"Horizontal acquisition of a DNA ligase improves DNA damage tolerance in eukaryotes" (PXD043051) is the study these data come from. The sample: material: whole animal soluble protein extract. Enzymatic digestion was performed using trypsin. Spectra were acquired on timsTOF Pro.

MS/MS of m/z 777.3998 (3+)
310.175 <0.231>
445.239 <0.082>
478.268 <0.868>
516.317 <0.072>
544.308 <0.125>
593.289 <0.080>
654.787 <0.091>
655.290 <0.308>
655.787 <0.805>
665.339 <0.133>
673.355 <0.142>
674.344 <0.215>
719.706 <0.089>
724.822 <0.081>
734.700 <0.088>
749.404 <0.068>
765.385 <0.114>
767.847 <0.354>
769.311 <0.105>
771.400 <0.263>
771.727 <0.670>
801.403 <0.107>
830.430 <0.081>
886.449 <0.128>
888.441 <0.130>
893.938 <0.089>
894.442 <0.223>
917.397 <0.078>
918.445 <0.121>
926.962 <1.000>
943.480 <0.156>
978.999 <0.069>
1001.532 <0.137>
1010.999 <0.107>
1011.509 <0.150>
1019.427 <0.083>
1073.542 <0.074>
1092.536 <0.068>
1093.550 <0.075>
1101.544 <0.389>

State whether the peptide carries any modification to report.
No, there is none to report.

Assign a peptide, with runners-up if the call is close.
1) KGSTAVEQSLIENSHRDPAYK - 99%

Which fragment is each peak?
b17²⁺ = 926.962 | y4 = 478.268 | parent-NH3³⁺ = 771.727 | y20²⁺ = 1101.544 | parent-H2O³⁺ = 771.400 | y2 = 310.175 | y16²⁺ = 943.480 | b19²⁺ isotope = 1011.509 | b7 = 673.355 | b10 = 1001.532 | y11²⁺ = 665.339 | b9 = 888.441 | y7 = 886.449 | b6 = 544.308 | b17-NH3²⁺ = 918.445 | y13²⁺ = 765.385 | b19²⁺ = 1010.999 | b8 = 801.403 | y15²⁺ = 893.938 | y20³⁺ = 734.700 | b5 = 445.239 | y5 = 593.289 | a6 = 516.317 | y17²⁺ = 978.999 | b20²⁺ = 1092.536 | y6 = 749.404